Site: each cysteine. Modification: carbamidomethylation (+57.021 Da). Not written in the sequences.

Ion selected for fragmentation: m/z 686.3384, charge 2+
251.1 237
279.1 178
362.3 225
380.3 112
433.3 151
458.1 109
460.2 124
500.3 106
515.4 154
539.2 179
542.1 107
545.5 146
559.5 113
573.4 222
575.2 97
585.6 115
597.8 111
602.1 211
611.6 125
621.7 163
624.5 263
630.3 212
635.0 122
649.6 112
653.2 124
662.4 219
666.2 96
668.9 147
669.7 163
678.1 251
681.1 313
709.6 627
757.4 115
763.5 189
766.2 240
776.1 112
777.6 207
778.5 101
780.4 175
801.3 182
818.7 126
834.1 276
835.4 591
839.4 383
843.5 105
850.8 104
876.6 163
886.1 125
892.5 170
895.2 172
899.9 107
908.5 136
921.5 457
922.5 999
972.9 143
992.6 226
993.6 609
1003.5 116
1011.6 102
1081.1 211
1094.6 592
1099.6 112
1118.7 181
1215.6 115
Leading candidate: DYTASGFGIVWR
Confidence in the match: 99%
Other contenders: none found
PTMs: none; Elemental formula: C64H90N16O18; Precursor mass error: +0.3 ppm; Matched intensity: 21%; Backbone bonds with an ion: 8 of 11; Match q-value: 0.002; Order not fixed by the main ion series: D1-Y2, S5-G6, W11-R12
Peak labels: 460.2 (y3) | 573.4 (y4) | 630.3 (y5) | 777.6 (y6) | 921.5 (y8) | 992.6 (y9) | 279.1 (b2) | 380.3 (b3) | 1011.6 (b10) | 993.6 (b10-H2O) | 251.1 (a2) | 778.5 (y6 iso1)

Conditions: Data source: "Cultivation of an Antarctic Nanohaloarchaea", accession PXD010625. The study cultivates the Antarctic nanohaloarchaeon Candidatus Nanohaloarchaeum antarcticus and shows it depends on the haloarchaeal host Halorubrum lacusprofundi. Proteomics of an enrichment co-culture rich in the nanohaloarchaeon assessed its metabolic pathways and the very large SPEARE protein. Protein from one culture was separated by gel electrophoresis into molecular-weight slices, and each slice was analysed. Sample details: run type: fraction series; organism: Candidatus Nanohaloarchaeum antarcticus with Halorubrum lacusprofundi (enrichment co-culture); material: cells (whole cell protein extract); extract: SDS-PAGE gel slice, in-gel trypsin digest; fraction: gel slice below 52 kDa. Digestion enzyme: trypsin. Recorded on Orbitrap Fusion Lumos. The fragment scans are low resolution (about ±0.5 m/z).